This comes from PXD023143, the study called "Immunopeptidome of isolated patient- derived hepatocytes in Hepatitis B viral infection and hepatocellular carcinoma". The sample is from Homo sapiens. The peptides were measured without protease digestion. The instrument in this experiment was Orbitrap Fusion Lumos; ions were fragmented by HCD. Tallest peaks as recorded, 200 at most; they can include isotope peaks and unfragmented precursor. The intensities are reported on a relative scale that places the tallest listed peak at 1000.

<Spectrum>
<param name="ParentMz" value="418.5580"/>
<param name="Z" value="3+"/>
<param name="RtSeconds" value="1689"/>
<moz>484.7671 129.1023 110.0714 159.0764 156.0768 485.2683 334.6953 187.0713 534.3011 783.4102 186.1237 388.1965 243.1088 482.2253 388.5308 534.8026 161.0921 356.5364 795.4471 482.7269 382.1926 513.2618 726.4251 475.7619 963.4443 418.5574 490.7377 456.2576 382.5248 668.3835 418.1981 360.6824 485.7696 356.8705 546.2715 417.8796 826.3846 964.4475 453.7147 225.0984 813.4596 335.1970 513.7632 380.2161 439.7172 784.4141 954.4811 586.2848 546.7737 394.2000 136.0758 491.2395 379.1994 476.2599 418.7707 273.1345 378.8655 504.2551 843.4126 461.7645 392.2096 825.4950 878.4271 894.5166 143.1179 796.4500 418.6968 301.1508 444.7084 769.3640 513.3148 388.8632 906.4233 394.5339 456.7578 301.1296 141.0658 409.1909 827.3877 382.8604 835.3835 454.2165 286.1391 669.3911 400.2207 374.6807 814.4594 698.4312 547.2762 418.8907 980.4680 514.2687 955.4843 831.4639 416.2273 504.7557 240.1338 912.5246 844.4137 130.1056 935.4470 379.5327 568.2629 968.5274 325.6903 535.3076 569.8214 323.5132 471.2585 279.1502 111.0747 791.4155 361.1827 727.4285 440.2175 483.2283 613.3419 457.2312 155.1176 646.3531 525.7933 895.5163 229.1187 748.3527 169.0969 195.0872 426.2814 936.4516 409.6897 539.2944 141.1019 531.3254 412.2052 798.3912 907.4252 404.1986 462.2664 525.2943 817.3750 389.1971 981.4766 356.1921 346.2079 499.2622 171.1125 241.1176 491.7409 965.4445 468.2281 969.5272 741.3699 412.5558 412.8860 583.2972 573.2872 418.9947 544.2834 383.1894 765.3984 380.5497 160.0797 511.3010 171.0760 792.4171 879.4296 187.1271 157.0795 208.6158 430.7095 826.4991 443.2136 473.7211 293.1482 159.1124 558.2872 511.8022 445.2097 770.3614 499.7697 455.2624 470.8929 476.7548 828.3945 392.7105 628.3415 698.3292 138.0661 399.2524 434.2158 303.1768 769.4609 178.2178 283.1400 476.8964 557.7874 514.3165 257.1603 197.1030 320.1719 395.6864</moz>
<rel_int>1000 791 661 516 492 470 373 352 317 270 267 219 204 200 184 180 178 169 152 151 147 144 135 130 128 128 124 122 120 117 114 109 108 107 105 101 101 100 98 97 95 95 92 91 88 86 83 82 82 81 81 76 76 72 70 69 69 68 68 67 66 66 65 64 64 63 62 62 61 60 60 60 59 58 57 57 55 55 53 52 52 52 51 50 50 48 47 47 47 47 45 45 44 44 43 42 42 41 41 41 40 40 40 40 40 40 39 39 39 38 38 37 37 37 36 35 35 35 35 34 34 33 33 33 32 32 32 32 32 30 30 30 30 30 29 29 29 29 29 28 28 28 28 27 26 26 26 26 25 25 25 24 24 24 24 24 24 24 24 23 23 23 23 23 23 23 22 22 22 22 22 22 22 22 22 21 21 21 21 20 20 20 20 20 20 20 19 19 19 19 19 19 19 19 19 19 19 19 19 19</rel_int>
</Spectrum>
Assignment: DAVGKDGRVISH
Posterior probability: 99%
Elemental formula: C52H88N18O18 | Monoisotopic mass: 1252.6524 Da | Bonds covered: 10 of 11 | Protein's organism: Homo sapiens
Peaks accounted for: imm. H at 110.0714, imm. H 13C at 111.0747, y1-H2O at 138.0661, internal-AV-CO at 143.1179, y1 at 156.0768, y1 13C at 157.0795, a2 at 159.0764, a2 13C at 160.0797, internal-AV at 171.1125, internal-GK at 186.1237, b2 at 187.0713, internal-GK 13C at 187.1271, y2-H2O at 225.0984, y2 at 243.1088, b3 at 286.1391, internal-GKD at 301.1508, y9^3 at 323.5132, y6-H2O^2 at 325.6903, y6^2 at 334.6953, y6^2 13C at 335.1970, y3 at 356.1921, y10^3 at 356.5364, y10^3 13C at 356.8705, y11^3 at 380.2161, y11^3 13C at 380.5497, y7^2 at 392.2096, y7^2 13C at 392.7105, internal-VGKD at 400.2207, precursor-H2O^3 at 412.5558, precursor-H2O^3 13C at 412.8860, precursor^3 at 418.5574, precursor^3 13C at 418.8907, internal-GRVI at 426.2814, y4 at 455.2624, y8^2 at 456.2576, y8^2 13C at 456.7578, b5 at 471.2585, y9-H2O^2 at 475.7619, y9-H2O^2 13C at 476.2599, y9^2 at 484.7671, y9^2 13C at 485.2683, y9^2 13C2 at 485.7696, y10-H2O^2 at 525.2943, y10-NH3^2 at 525.7933, y10^2 at 534.3011, y10^2 13C at 534.8026, y10^2 13C2 at 535.3076, a6 at 558.2872, y11^2 at 569.8214, b6 at 586.2848, y6 at 668.3835, y6 13C at 669.3911, y7-H2O at 765.3984, y7 at 783.4102, y7 13C at 784.4141, y9 at 968.5274, y9 13C at 969.5272
Looks chimeric with: HYRQYSAGKAA (3+, m/z 417.88): y2 at 161.0921, b2 at 301.1296, y4 at 346.2079, b3 at 457.2312, b5 at 748.3527, b6 at 835.3835, b7 at 906.4233, b8 at 963.4443